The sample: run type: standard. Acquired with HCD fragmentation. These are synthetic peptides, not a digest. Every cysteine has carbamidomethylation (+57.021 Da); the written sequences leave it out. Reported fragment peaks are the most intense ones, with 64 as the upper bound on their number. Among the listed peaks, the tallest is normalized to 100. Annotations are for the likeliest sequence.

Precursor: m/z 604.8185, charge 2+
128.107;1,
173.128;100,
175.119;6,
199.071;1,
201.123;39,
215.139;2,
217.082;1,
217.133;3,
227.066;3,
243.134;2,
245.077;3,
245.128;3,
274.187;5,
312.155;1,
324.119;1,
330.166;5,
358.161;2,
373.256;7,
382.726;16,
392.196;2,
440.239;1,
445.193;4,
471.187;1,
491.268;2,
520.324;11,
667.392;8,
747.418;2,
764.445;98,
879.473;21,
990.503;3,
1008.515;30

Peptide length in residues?
It contains 10 residues.

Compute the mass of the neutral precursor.
1207.622 Da; that is (m/z − 1.00728) times 2.

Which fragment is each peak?
175.119 is y1+ +R, 274.187 is y2+ +V, 373.256 is y3+ +V, 520.324 is y4+ +F, 667.392 is y5+ +F, 764.445 is y6+ +P, 382.726 is y6++, 879.473 is y7+ +D, 440.239 is y7++, 1008.515 is y8+ +E, 201.123 is b2+ +SL, 330.166 is b3+ +E, 445.193 is b4+ +D, 747.418 is y6-NH3+, 990.503 is y8-H2O+, 312.155 is b3-H2O+, 173.128 is a2+, 215.139 is LE-CO internal, 217.082 is ED-CO internal, 217.133 is PF-CO internal, 227.066 is ED-H2O internal, 243.134 is LE internal, 245.077 is ED internal, 245.128 is PF internal, 358.161 is LED internal, 392.196 is PFF internal, 491.268 is PFFV internal

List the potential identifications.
{"SLEDPFFVVR": "99%"}

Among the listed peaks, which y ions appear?
y1, y2, y3, y4, y5, y6, y7 and y8.

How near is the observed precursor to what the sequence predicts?
By calculation the m/z is 604.8191, which means an error of -1.1 ppm.

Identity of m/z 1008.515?
m/z 1008.515 is identified as y8+, representing the last 8 residues (EDPFFVVR), charge 1+.

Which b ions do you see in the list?
b2, b3 and b4.